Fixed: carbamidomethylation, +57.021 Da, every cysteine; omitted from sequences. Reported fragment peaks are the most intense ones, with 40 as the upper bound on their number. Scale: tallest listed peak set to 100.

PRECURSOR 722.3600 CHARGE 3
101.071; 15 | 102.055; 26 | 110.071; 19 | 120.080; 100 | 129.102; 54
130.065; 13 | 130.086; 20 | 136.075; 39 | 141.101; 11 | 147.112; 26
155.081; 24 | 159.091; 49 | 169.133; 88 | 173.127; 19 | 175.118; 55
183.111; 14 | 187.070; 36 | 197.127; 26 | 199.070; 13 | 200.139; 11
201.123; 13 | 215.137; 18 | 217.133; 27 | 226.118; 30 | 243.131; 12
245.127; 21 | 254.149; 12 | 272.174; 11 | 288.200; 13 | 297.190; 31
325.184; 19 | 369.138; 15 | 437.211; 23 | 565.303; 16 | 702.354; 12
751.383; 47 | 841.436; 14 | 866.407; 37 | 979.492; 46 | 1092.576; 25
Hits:
* AGPVVTDN[Deamidated]GNFILDWKFDR (confidence 80%)
* AGPVVTDNGN[Deamidated]FILDWKFDR (confidence 20%)
The site of the modification is ambiguous.
Protein: Ribose-5-phosphate isomerase (RPIA, P49247) | Location: 246-264 | Species: Homo sapiens | Precursor neutral mass: 2164.058 Da
Fragment annotation for the leading candidate: 120.08 = imm(F) | 169.13 = PV-CO internal | 175.12 = y1 | 159.09 = imm(W) | 751.38 = y5 | 979.49 = y7 | 866.41 = y6 | 297.19 = a4 | 226.12 = b3 | 197.13 = PV internal | 1092.58 = y8 | 155.08 = GP internal | 437.21 = y3 | 325.18 = b4 | 173.13 = VT-CO internal | 565.30 = y4 | 101.07 = a2 | 183.11 = VT-H2O internal | 201.12 = VT internal | 254.15 = GPV internal

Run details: The origin of the sample is Homo sapiens. The sample: material: peripheral blood mononuclear cells; treatment: untreated control; extract: cytoplasmic proteins; method: LC-MS/MS, Q Exactive. Protease used: trypsin. These are HCD spectra.